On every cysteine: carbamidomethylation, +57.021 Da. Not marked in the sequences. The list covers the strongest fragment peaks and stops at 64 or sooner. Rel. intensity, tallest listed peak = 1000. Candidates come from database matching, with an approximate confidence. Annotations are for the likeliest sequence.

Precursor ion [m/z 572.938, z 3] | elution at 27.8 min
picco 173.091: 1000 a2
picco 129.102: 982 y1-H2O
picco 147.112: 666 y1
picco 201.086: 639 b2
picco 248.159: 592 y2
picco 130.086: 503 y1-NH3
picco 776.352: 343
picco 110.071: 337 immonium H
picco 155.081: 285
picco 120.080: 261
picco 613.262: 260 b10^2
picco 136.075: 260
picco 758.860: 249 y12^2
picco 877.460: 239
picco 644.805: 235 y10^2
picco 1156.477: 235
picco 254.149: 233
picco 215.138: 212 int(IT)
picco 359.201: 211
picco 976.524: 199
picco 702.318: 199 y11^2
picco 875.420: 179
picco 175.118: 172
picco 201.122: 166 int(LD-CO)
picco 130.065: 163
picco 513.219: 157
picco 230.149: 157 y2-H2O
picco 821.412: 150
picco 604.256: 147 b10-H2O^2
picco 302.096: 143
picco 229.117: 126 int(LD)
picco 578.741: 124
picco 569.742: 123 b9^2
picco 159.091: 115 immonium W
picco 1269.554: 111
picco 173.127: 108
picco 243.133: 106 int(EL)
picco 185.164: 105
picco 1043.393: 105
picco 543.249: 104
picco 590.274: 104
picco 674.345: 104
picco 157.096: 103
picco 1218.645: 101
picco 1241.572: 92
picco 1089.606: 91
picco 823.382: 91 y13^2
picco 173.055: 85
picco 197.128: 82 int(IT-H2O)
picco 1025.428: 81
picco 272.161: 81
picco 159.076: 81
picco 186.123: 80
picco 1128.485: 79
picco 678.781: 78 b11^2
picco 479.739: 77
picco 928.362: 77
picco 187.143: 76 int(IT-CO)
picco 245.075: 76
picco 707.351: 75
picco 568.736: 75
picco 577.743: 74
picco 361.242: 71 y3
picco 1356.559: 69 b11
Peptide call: AELDHDRDWSMITK (firm)
Modifications: none | Elemental formula: C73H113N21O25S | Calculated monoisotopic mass: 1715.7937 Da | Intensity explained: 57% | Bonds covered: 9 of 13 | Observed mass: 1715.792 Da | Stretches of unproven order: H5-W9
Apparently also in the isolation window: ASLVWDEAQK (2+, m/z 573.79): 159.076 = b2, 272.161 = b3, 590.274 = y5, 776.352 = y6, 875.420 = y7

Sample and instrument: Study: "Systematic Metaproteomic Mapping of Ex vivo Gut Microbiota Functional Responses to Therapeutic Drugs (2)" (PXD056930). Recorded for this sample: organism: human gut metagenome; material: feces (ex vivo cultured gut microbiota). Enzymatic digestion was performed using trypsin. Data were collected with HCD fragmentation on Orbitrap Exploris 480.